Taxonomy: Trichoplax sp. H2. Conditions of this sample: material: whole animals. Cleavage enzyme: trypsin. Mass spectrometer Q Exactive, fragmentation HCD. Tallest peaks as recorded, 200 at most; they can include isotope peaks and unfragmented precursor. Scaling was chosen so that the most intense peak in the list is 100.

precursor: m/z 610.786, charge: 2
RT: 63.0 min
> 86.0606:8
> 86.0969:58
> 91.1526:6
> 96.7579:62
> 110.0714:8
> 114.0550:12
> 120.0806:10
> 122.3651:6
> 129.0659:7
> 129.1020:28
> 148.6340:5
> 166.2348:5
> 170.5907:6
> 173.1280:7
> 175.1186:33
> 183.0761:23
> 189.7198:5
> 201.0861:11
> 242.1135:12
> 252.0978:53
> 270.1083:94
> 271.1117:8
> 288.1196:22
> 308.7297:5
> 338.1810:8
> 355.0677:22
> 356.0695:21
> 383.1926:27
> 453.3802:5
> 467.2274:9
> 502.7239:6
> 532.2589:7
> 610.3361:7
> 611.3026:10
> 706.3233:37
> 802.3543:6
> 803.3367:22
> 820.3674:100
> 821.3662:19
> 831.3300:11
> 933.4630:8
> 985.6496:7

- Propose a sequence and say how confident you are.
  1. (+42.01)-ASSINSSGHYR (confident, 99%)

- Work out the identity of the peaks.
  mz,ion
86.0606,a1
86.0969,L/I immonium
110.0714,H immonium
114.0550,b1
175.1186,y1
183.0761,b2-H2O
201.0861,b2
270.1083,b3-H2O
271.1117,b3-H2O iso1
288.1196,b3
338.1810,y2
383.1926,b4-H2O
467.2274,y8^2+
532.2589,y4
706.3233,y6
802.3543,y7-H2O
803.3367,y7-NH3
820.3674,y7
821.3662,y7 iso1
933.4630,y8

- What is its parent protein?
  RRM domain-containing protein (TRIADDRAFT_56865, B3RWT0, Trichoplax adhaerens), residues 2 to 12.

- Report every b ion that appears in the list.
  b1, b2 and b3.

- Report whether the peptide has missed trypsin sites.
  No site was missed.

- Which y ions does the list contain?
  y1, y2, y4, y6, y7 and y8.